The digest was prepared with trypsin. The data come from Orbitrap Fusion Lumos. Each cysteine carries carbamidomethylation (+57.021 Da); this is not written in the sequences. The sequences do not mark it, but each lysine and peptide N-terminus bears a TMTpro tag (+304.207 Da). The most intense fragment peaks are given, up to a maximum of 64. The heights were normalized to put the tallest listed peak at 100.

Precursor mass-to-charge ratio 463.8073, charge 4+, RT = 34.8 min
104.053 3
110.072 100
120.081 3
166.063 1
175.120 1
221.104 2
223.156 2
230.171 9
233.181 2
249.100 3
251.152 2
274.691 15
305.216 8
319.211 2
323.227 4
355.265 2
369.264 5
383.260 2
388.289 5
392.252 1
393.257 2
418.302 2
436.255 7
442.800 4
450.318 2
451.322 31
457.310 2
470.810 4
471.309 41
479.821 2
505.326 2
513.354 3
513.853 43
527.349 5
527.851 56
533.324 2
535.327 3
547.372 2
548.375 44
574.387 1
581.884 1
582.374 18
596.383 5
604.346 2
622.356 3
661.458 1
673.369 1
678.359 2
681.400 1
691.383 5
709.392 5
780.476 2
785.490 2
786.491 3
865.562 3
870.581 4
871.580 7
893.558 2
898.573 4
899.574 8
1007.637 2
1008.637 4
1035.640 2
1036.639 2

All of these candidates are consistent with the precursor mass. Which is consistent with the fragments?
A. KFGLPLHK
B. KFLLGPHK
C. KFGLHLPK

KFGLHLPK, labeled C. b and y ions matched: 5 for A, 3 for B and 9 for C.

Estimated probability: 99%
Interpreted peaks:
mz,ion
110.072,immonium H
120.081,immonium F
223.156,internal LH-CO
251.152,internal LH
274.691,y2++
305.216,tag ion
369.264,b1++
442.800,b2++
451.322,y1
471.309,b3++
527.851,b4++
548.375,y2
596.383,b5++
661.458,y3